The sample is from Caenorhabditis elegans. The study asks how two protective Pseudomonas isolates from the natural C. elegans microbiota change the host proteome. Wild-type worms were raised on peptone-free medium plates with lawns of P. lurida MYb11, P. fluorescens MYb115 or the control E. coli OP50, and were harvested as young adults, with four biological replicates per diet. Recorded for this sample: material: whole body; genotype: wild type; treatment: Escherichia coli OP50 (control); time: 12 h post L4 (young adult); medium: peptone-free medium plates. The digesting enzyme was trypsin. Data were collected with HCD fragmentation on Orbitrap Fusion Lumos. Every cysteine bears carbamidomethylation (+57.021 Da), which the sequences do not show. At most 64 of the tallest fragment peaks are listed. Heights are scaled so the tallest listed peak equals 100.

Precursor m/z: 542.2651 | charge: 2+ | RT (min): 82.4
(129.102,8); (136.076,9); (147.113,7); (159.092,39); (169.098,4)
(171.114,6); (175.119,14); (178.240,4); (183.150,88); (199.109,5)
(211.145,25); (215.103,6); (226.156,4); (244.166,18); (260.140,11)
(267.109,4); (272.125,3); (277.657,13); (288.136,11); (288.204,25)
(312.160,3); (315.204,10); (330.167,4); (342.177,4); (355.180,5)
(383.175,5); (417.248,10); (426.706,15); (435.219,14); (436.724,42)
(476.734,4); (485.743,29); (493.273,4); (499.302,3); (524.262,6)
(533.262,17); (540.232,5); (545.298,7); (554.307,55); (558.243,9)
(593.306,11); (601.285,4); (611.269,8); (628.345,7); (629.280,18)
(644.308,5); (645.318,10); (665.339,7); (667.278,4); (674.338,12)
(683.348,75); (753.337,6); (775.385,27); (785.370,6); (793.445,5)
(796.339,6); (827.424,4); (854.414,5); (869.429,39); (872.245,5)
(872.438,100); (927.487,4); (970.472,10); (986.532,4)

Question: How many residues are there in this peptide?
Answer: 8 residues.

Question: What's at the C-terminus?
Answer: Arginine, i.e. R.

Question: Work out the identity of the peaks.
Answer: 175.119 y1 +R | 288.204 y2 +L | 417.248 y3 +E | 554.307 y4 +H | 277.657 y4++ | 683.348 y5 +E | 342.177 y5++ | 869.429 y6 +W | 435.219 y6++ | 970.472 y7 +T | 485.743 y7++ | 215.103 b2 +(ac)-AT | 665.339 y5-H2O | 426.706 y6-NH3++ | 476.734 y7-H2O++ | 383.175 b3-H2O | 533.262 precursor-H2O++ | 260.140 internal TW-CO | 267.109 internal EH | 288.136 internal TW | 159.092 imm. W

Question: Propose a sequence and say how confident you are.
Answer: (ac)-ATWEHELR (almost certain, 99%)

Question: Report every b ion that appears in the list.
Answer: b2.

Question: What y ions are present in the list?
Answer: y1, y2, y3, y4, y5, y6 and y7.

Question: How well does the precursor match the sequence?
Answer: Theoretical m/z 542.2645; mass error +1.1 ppm.